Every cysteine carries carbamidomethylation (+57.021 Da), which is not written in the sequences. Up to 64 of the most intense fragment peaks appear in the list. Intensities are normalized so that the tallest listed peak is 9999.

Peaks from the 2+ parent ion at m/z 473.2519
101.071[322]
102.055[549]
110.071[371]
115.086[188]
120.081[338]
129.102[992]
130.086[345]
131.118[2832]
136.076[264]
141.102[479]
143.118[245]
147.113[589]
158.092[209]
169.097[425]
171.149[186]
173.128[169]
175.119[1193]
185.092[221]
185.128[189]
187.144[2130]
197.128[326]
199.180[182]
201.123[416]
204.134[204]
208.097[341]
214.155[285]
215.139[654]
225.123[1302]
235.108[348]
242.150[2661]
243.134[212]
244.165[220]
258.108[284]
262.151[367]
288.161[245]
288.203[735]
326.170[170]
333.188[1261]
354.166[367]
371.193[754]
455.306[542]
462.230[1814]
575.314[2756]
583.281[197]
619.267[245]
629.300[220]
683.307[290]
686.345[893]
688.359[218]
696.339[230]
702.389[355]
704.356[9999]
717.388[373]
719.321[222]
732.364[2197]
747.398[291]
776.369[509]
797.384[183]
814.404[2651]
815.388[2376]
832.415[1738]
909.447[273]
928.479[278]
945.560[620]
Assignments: 175.119 (y1+), 262.151 (y2+), 333.188 (y3+), 462.230 (y4+), 575.314 (y5+), 288.161 (y5++), 704.356 (y6+), 832.415 (y7+), 242.150 (b2+), 371.193 (b3+), 158.092 (y1-NH3+), 686.345 (y6-H2O+), 814.404 (y7-H2O+), 815.388 (y7-NH3+), 225.123 (b2-NH3+), 354.166 (b3-NH3+), 214.155 (a2+), 215.139 (internal EL-CO), 243.134 (internal EL), 258.108 (internal QE), 101.071 (imm. Q), 102.055 (imm. E)
Proposed peptide: LQELEASR
Confidence in the match: secure, 99%
Could also be: none found
Mods: none
Molecular formula: C39H68N12O15

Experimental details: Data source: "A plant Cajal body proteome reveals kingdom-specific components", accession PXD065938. organism=Nicotiana benthamiana. The peptides result from digestion with trypsin. The software merged each recognised isotope cluster into one peak at charge 1.